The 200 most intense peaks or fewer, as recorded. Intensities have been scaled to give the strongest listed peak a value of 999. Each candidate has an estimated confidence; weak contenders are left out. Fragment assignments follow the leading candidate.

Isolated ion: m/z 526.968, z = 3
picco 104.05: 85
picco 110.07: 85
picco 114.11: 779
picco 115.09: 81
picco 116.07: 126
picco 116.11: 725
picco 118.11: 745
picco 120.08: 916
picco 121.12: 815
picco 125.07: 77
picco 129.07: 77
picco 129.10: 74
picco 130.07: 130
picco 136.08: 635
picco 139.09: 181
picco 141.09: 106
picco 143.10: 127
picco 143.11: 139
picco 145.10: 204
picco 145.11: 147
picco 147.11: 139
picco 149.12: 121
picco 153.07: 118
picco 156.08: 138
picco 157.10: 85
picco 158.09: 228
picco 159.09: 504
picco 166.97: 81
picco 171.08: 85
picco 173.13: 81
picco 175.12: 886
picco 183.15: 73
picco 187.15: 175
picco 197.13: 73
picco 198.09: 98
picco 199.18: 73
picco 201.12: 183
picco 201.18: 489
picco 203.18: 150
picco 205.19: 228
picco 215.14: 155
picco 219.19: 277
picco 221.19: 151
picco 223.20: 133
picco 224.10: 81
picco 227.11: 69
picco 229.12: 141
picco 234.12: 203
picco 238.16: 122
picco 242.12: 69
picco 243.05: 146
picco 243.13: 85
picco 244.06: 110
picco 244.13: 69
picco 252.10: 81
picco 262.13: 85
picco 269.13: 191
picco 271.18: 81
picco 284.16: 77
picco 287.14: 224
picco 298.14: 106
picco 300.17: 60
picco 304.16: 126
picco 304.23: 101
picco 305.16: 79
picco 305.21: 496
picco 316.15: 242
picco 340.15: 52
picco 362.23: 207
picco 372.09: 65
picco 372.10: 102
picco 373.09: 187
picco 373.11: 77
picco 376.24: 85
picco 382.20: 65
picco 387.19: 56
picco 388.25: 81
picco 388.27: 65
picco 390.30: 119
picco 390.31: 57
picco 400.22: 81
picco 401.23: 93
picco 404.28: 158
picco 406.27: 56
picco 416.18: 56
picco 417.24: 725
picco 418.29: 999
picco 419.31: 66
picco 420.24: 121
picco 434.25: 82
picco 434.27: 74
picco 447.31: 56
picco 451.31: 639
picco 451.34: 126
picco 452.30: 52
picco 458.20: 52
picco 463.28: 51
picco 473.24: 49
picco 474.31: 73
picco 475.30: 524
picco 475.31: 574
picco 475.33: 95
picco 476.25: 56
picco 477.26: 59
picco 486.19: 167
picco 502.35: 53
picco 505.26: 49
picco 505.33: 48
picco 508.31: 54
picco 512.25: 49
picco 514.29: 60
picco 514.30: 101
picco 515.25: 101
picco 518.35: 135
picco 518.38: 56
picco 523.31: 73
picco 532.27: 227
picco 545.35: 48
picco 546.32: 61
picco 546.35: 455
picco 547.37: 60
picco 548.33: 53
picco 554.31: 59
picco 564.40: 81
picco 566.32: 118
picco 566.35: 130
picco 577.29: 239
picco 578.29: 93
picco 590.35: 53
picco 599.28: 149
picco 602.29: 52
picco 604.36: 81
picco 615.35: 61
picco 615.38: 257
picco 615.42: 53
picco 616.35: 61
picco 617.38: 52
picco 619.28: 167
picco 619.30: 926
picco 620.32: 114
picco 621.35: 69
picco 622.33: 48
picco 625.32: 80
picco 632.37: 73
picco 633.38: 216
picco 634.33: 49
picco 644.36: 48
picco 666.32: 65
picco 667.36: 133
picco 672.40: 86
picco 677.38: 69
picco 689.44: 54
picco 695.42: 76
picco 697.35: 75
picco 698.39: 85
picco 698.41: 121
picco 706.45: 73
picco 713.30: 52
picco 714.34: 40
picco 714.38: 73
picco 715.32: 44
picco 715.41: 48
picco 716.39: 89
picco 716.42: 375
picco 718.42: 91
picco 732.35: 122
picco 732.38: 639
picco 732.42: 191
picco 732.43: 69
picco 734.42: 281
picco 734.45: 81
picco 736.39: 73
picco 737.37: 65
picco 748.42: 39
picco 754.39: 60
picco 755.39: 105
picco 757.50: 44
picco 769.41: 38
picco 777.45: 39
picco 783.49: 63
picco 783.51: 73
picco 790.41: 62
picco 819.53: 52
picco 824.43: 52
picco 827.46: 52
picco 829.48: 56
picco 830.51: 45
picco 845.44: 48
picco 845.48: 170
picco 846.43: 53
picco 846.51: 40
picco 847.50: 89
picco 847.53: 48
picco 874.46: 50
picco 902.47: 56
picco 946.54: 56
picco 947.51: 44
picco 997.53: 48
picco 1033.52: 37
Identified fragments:
418.29: b1
619.30: y5
175.12: y1
121.12: reporter ion
114.11: reporter ion
118.11: reporter ion
116.11: reporter ion
417.24: y3
732.38: y6
475.31: b2
305.21: tag ion
546.35: b3
716.42: b5-18
734.42: b5
615.38: b4-18
316.15: internal-LSD
158.09: y1-17
532.27: y4
287.14: y2-17
633.38: b4
518.35: a3
304.16: y2
390.30: a1
515.25: y4-17
847.50: b6
714.38: y6-18
827.46: y7-18
Peptide call: (+304.21)-IGASTLLSDIER
Confidence in the match: very high
Could also be: n/a
Share of listed intensity explained: 38%
Bonds covered: 11 of 11
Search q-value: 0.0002
Source protein: deoxyribose-phosphate aldolase (DERA, A0ABI7Z4I7)
Observed mass: 1577.882 Da
Order not fixed by the main ion series: none

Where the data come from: The sample originates from Felis catus. Sample conditions: time: 7 days post-infection. The peptides result from digestion with trypsin. Acquisition instrument: TripleTOF 5600.